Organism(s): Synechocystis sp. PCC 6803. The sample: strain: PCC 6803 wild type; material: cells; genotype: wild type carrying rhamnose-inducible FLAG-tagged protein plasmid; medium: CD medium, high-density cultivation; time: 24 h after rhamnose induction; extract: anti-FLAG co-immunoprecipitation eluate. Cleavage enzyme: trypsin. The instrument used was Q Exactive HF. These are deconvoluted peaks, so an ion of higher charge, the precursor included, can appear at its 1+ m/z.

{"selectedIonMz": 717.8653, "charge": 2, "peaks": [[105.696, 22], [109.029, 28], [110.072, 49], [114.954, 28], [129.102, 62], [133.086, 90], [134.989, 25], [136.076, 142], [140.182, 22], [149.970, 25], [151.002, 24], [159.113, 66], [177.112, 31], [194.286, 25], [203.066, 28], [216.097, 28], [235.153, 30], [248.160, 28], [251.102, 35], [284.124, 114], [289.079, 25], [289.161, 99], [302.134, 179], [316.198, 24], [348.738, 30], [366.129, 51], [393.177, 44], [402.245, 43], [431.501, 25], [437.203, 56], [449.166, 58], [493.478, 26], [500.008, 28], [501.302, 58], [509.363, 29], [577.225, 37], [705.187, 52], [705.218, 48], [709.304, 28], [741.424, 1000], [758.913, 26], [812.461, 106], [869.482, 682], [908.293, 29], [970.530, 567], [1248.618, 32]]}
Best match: VSDYTGAPEILGGR
Confidence: firm
Mods: none | Chemical formula: C62H99N17O22 | Calculated monoisotopic mass: 1433.7151 Da | Backbone bonds with an ion: 8 of 13 | Protein: Bifunctional purine biosynthesis protein PurH (purH, P74741) | Protein positions: 50-63 | Protein's organism: Synechocystis sp.
Peak identities: imm Y = 136.076; a2 = 159.113; internal SD = 203.066; b3-H2O = 284.124; y3 = 289.161; b3 = 302.134; internal SDY = 366.129; internal YTGA = 393.177; y4 = 402.245; y7 = 741.424; y8 = 812.461; y9 = 869.482; y10 = 970.530; y12 = 1248.618